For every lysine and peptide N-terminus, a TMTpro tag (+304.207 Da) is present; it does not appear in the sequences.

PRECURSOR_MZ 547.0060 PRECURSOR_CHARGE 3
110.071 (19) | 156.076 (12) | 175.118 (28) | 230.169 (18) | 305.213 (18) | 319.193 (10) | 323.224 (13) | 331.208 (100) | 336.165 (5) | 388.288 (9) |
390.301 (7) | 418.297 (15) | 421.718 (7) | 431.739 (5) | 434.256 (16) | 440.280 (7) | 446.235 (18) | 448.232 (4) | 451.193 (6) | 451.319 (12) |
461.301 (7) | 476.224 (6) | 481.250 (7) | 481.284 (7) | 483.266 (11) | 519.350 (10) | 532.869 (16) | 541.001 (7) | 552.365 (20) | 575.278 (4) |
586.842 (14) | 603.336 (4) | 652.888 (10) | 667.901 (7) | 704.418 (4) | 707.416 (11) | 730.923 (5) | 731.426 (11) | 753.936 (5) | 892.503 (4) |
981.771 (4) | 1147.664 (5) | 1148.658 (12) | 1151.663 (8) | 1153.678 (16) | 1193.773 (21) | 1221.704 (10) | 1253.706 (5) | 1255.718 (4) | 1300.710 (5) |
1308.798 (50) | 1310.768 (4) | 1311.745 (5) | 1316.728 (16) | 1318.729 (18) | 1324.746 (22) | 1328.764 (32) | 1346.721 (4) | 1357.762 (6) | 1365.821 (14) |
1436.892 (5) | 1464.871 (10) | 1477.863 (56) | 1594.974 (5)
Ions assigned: [(175.118, "y1 +R"), (331.208, "y3 +GV"), (446.235, "y4 +D"), (575.278, "y5 +E"), (1221.704, "y8 +TLK"), (418.297, "b1 +I"), (519.350, "b2 +T"), (532.869, "b4++ +LK"), (1193.773, "b5 +E"), (1308.798, "b6 +D"), (1365.821, "b7 +G"), (390.301, "a1"), (541.001, "precursor-H2O+++"), (305.213, "tag ion")]
Putative IDs:
1) ITLKEDGVR, probability 0.99
Modifications: only the fixed ones; Formula: C60[13C]14H129N15[15N]4O21; Calculated mass: 1637.9962 Da; Matched intensity: 38%; Bonds covered: 7 of 8; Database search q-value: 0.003; Species: Mus musculus

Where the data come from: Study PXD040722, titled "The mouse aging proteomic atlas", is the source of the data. organism=Mus musculus. Sample details: strain: C57BL/6J; genotype: wild type; mixed in run: ages 6, 15, 24 and 30 months. Proteolysis was carried out with trypsin. Note that the instrument was Orbitrap Fusion Lumos.